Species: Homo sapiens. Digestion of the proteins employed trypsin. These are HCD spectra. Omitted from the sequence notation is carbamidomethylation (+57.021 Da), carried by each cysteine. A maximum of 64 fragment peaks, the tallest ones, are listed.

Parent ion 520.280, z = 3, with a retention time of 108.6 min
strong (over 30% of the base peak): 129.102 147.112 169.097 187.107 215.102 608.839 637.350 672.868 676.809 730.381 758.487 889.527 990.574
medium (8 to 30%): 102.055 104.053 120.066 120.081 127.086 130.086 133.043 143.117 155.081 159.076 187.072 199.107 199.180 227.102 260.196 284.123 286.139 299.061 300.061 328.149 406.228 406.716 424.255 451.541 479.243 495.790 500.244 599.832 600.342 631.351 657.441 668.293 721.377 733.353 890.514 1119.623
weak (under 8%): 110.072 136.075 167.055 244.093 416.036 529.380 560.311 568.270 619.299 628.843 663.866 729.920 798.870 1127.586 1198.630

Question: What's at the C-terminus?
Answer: Lysine, i.e. K.

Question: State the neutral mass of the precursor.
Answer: First m/z − 1.00728, then × 3: 1557.818 Da.

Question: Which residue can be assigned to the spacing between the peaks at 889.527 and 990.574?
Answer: Spacing 101.047 -> threonine (T), residue mass 101.048.

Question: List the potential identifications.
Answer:
1. VDAGPETMTQRLLK - very strong, 99%

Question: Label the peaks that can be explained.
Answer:
y1: 147.112
y2: 260.196
y4: 529.380
y5: 657.441
y6: 758.487
y7: 889.527
y8: 990.574
y8^2: 495.790
y9: 1119.623
y9^2: 560.311
y10^2: 608.839
y11^2: 637.350
y12^2: 672.868
y13^2: 730.381
b2: 215.102
b3: 286.139
y1-H2O: 129.102
y1-NH3: 130.086
y10-H2O^2: 599.832
y12-H2O^2: 663.866
y13-H2O^2: 721.377
a2: 187.107
GP-CO internal: 127.086
GP internal: 155.081
DA-CO internal: 159.076
DA internal: 187.072
PE-CO internal: 199.107
PE internal: 227.102
DAG internal: 244.093
GPE internal: 284.123
PET internal: 328.149
immonium E: 102.055
immonium M: 104.053

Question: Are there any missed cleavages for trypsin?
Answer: The chain stayed uncut after R11, which makes 1.